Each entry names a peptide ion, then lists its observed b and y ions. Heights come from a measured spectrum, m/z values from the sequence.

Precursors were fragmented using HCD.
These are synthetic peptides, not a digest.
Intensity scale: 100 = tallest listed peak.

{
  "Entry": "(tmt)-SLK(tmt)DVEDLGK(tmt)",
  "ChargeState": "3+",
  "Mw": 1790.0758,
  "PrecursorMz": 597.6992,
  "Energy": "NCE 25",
  "mzs": [317.202, 376.276, 394.276, 430.286, 433.297, 451.789, 501.323, 546.381, 565.845, 623.358, 661.408, 679.900, 681.406, 708.411, 737.948, 790.451, 889.519],
  "intensities": [3, 8, 5, 3, 14, 84, 22, 44, 27, 100, 15, 23, 5, 9, 4, 11, 43],
  "assignment": ["b1", "y1", "b3²⁺", "b2", "y2", "b4²⁺", "b5²⁺", "y3", "b6²⁺", "b7²⁺", "y4", "b8²⁺", "y8²⁺", "b9²⁺", "y9²⁺", "y5", "y6"]
}

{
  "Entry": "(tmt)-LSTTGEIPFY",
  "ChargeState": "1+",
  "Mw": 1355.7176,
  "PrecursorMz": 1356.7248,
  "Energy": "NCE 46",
  "mzs": [182.081, 329.150, 343.254, 430.286, 531.334, 632.382, 689.403, 818.446],
  "intensities": [3, 9, 100, 78, 44, 36, 32, 9],
  "assignment": ["y1", "y2", "b1", "b2", "b3", "b4", "b5", "b6"]
}

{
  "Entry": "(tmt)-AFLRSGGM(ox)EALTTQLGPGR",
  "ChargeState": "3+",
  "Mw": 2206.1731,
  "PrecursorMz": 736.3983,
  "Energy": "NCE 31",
  "mzs": [175.119, 301.207, 329.193, 359.234, 386.215, 499.299, 597.811, 627.357, 633.329, 689.871, 728.405, 740.395, 790.919, 829.453, 854.948, 911.490, 940.001, 942.537, 953.994, 1013.574, 1017.038, 1142.616],
  "intensities": [50, 17, 17, 33, 67, 33, 67, 33, 33, 50, 83, 33, 17, 100, 67, 50, 50, 67, 33, 83, 33, 33],
  "assignment": ["y1", "b1", "y3", "b4²⁺", "y4", "y5", "b9²⁺", "y6", "b10²⁺", "b11²⁺", "y7", "b12²⁺", "b13²⁺", "y8", "b14²⁺", "b15²⁺", "b16²⁺", "y9", "y18²⁺", "y10", "b18²⁺", "y11"]
}

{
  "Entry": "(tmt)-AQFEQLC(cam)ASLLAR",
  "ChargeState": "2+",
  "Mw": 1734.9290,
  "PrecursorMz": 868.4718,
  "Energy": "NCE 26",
  "mzs": [175.119, 301.207, 429.266, 705.377],
  "intensities": [100, 100, 100, 100],
  "assignment": ["y1", "b1", "b2", "b4"]
}

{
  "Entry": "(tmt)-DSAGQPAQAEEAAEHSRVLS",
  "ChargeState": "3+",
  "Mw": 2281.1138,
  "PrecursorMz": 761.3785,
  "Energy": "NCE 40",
  "mzs": [106.050, 110.071, 345.197, 349.701, 414.222, 432.229, 449.741, 474.303, 485.259, 503.266, 560.288, 561.336, 688.346, 698.394, 785.399, 827.437, 856.436, 898.474, 969.511, 984.495, 1055.532, 1098.554, 1227.596, 1298.634, 1426.692, 1497.729],
  "intensities": [1, 12, 17, 3, 1, 11, 1, 3, 2, 25, 35, 9, 100, 13, 3, 6, 14, 8, 9, 3, 1, 7, 6, 9, 2, 1],
  "assignment": ["y1", "H immonium", "b1", "y6²⁺", "y7²⁺", "b2", "y8²⁺", "y4", "y9²⁺", "b3", "b4", "y5", "b5", "y6", "b6", "y7", "b7", "y8", "y9", "b8", "b9", "y10", "y11", "y12", "y13", "y14"]
}

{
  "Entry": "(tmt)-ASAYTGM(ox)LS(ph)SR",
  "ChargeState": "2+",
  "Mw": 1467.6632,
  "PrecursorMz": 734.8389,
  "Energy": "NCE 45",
  "mzs": [175.119, 262.151, 301.207, 388.239, 459.276, 622.340, 723.387, 780.409, 927.444],
  "intensities": [93, 42, 62, 70, 100, 68, 30, 55, 4],
  "assignment": ["y1", "y2", "b1", "b2", "b3", "b4", "b5", "b6", "b7"]
}

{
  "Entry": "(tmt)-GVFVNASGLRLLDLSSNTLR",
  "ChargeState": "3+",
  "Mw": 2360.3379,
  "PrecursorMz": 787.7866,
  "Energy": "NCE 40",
  "mzs": [175.119, 287.192, 288.203, 386.260, 389.251, 533.328, 590.326, 615.861, 632.397, 672.404, 677.358, 728.945, 729.425, 746.440, 786.459, 790.442, 808.460, 817.477, 843.001, 886.517, 904.509, 905.469, 915.016, 930.033, 961.530, 987.055, 988.550, 1018.553, 1038.084, 1074.615, 1094.120, 1131.637],
  "intensities": [100, 23, 10, 38, 4, 51, 7, 18, 29, 7, 18, 6, 11, 36, 79, 96, 6, 20, 11, 15, 12, 36, 9, 8, 27, 17, 15, 31, 11, 10, 16, 30],
  "assignment": ["y1", "b1", "y2", "b2", "y3", "b3", "y5", "b10²⁺", "b4", "b11²⁺", "y6", "b12²⁺", "y13²⁺", "b5", "b13²⁺", "y7", "y15²⁺", "b6", "b14²⁺", "b15²⁺", "b7", "y8", "y17²⁺", "b16²⁺", "b8", "b17²⁺", "y18²⁺", "y9", "y19²⁺", "b9", "b19²⁺", "y10"]
}

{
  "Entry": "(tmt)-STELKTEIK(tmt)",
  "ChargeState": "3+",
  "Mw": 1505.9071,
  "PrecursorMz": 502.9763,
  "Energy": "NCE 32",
  "mzs": [317.202, 360.229, 376.276, 418.250, 424.276, 445.263, 480.818, 489.360, 509.785, 547.292, 566.327, 618.402, 660.377, 719.450, 788.472, 847.545],
  "intensities": [2, 6, 100, 7, 20, 37, 14, 95, 27, 83, 7, 61, 100, 95, 46, 5],
  "assignment": ["b1", "y4²⁺", "y1", "b2", "y5²⁺", "b6²⁺", "y6²⁺", "y2", "b7²⁺", "b3", "b8²⁺", "y3", "b4", "y4", "b5", "y5"]
}

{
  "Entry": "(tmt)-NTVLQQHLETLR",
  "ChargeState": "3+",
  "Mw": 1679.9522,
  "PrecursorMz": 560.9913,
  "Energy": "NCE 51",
  "mzs": [175.119, 288.203, 344.213, 389.251, 445.261, 518.293, 544.329, 631.377, 657.413, 768.436, 785.472, 896.495, 913.530],
  "intensities": [36, 6, 43, 11, 100, 11, 56, 15, 20, 4, 6, 2, 2],
  "assignment": ["y1", "y2", "b1", "y3", "b2", "y4", "b3", "y5", "b4", "y6", "b5", "y7", "b6"]
}